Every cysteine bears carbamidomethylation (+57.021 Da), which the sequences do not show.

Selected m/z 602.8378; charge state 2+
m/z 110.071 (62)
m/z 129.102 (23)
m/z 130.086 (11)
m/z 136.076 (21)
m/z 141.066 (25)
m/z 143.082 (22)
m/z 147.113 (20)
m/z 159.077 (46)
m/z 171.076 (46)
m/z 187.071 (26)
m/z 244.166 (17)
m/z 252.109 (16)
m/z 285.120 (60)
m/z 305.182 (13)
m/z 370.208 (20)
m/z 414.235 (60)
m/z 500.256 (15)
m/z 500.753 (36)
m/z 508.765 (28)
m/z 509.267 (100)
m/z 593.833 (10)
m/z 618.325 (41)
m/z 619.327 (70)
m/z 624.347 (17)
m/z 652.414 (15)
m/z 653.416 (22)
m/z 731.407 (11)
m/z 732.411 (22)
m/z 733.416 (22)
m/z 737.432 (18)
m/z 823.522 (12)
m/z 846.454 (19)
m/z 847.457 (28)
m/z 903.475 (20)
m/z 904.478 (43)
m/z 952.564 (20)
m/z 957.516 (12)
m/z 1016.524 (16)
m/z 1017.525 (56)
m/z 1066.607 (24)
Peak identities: 147.113: y1, 305.182: y3, 624.347: b6, 737.432: b7, 957.516: b9, 129.102: y1-H2O, 130.086: y1-NH3, 593.833: precursor-H2O 2+, 136.076: imm Y
Possible identities:
1. RPVAAEIYGTK (prob. 0.85)
Formula: C54H89N15O16; Theoretical neutral mass: 1203.6612 Da; Intensity explained: 12%; Bonds covered: 5 of 10; Measured neutral mass: 1203.661 Da; Residues whose order the peaks leave open: R1-E6

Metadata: Cleavage enzyme: trypsin. Spectra were acquired on Orbitrap Exploris 480.